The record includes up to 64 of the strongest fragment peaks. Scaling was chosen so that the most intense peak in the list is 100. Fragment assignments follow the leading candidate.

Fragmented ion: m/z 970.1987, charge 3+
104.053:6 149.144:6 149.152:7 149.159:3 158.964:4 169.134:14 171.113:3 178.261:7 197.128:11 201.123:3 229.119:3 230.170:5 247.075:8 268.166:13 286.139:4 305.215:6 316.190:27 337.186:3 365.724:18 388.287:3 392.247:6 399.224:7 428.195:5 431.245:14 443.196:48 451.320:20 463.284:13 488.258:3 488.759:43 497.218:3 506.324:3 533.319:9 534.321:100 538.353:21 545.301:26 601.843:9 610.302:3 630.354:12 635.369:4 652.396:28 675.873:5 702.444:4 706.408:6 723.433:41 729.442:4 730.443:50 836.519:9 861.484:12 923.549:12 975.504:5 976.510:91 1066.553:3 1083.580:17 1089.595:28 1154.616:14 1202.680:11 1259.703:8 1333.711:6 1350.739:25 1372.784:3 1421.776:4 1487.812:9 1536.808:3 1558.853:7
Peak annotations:
451.320  y_1
538.353  y_2
652.396  y_3
723.433  y_4
836.519  y_5
923.549  y_6
1083.580  y_7
1154.616  y_8
1350.739  y_10
675.873  y_10^2+
1421.776  y_11
1536.808  y_12
392.247  b_1
463.284  b_2
534.321  b_3
730.443  b_5
861.484  b_6
976.510  b_7
1089.595  b_8
1202.680  b_9
1259.703  b_10
1372.784  b_11
1487.812  b_12
1558.853  b_13
635.369  y_3-NH3
706.408  y_4-NH3
1066.553  y_7-NH3
1333.711  y_10-NH3
506.324  a_3
702.444  a_5
169.134  int PV-CO
171.113  int LG
197.128  int PV
201.123  int SI
229.119  int DL
247.075  int MD
268.166  int APV
286.139  int GLD
399.224  int DLLG
428.195  int PVAC[Carbamidomethyl]
443.196  int PVMD
104.053  immonium M
305.215  whole tag
Candidates, best first:
* [TMTpro]-SAAPVMDLLGLDAPVAC[Carbamidomethyl]SIANSK[TMTpro] (confident, 99%)
Modifications: a TMTpro tag on the N-terminus, carbamidomethylation on C17 and a TMTpro tag on K23; Theoretical neutral mass: 2907.5695 Da; Error: +1.6 ppm; Bonds covered: 20 of 22; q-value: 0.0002; Protein: Stromal membrane-associated protein 2 (Smap2, Q7TN29); Residues: 180-202; Taxon: Mus musculus; Observed mass: 2907.574 Da; Residues whose order the peaks leave open: P4-V5, P14-V15

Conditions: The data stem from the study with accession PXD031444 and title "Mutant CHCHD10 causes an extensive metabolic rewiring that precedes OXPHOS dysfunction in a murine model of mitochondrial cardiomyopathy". Taxonomy: Mus musculus. Conditions of this sample: material: heart. The protein sample was treated with trypsin for digestion. These are HCD spectra acquired on Orbitrap Fusion Lumos.